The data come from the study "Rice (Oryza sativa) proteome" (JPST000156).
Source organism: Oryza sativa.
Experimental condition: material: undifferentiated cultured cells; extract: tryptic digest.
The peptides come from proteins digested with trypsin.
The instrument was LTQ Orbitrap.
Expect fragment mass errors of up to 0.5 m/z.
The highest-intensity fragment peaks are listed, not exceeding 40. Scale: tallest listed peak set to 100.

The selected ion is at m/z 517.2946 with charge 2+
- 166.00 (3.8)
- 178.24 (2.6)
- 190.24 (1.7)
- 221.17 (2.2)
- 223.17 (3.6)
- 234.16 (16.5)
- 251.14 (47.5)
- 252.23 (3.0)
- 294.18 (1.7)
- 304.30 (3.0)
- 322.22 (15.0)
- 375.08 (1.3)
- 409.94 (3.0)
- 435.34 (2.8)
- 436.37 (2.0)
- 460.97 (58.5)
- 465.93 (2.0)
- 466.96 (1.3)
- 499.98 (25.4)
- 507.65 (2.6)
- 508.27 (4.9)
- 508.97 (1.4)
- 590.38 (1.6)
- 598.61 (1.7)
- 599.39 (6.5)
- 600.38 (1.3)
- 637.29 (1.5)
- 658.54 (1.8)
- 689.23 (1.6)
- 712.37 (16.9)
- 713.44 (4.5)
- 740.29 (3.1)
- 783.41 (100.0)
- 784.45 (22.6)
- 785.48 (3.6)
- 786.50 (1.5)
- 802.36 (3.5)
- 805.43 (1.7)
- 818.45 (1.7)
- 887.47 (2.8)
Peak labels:
223.17  a2+
234.16  b2-NH3+
251.14  b2+
304.30  b3-H2O+
322.22  b3+
435.34  b4+
460.97  y8++
508.27  prec-H2O++
599.39  y5+
600.38  y5+ isotope
712.37  y6+
713.44  y6+ isotope
740.29  b7+
783.41  y7+
784.45  y7+ isotope
887.47  b8+
Proposed peptide: IHAIYAAFK (confident, 99%)
Intensity explained: 81% | Cleavages seen: 6 of 8 | Source protein: Carbamoyl phosphate synthase arginine-specific large chain, chloroplastic (CARB, B9EXM2) | Protein positions: 506-514